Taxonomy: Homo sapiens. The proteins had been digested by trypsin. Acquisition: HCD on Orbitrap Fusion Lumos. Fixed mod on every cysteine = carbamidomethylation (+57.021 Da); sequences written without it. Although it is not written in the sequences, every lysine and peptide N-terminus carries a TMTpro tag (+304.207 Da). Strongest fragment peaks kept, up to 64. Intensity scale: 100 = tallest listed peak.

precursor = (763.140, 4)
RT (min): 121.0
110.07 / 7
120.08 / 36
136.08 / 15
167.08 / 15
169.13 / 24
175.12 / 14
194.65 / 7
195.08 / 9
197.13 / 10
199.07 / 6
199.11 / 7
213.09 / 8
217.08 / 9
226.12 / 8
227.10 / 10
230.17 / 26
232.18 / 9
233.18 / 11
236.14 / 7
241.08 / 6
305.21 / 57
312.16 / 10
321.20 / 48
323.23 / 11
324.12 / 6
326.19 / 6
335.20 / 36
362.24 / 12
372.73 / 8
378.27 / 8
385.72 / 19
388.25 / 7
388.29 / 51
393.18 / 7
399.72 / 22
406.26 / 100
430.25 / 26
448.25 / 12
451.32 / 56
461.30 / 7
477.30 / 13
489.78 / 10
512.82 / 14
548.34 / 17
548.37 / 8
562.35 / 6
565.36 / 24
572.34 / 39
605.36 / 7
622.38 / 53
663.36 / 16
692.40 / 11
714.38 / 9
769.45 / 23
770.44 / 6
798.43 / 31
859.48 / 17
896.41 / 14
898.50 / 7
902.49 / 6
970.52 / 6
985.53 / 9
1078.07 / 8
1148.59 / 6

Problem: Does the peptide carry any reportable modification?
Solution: Yes, this peptide carries phosphorylation on S3.

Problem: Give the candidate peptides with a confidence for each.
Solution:
1. TPS(+79.97)PEPVDKDFYSEFGNK	98%

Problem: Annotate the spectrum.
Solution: b_1 = 406.26, whole tag = 305.21, y_1 = 451.32, y_3 = 622.38, b_3-H3PO4 = 572.34, immonium F = 120.08, b_5-H3PO4 = 798.43, int(PV-CO) = 169.13, y_2 = 565.36, y_4 = 769.45, int(PVDKD) = 859.48, y_2-NH3 = 548.34, int(DKD) = 663.36, immonium Y = 136.08, b_5 = 896.41, int(PV) = 197.13, int(PVD) = 312.16, int(PE) = 227.10, y_6 = 985.53, int(SE) = 217.08, a_1 = 378.27, y_3-NH3 = 605.36, y_5 = 898.50, int(PE-CO) = 199.11, b_11-H3PO4^2 = 902.49, int(SE-H2O) = 199.07, y_7 = 1148.59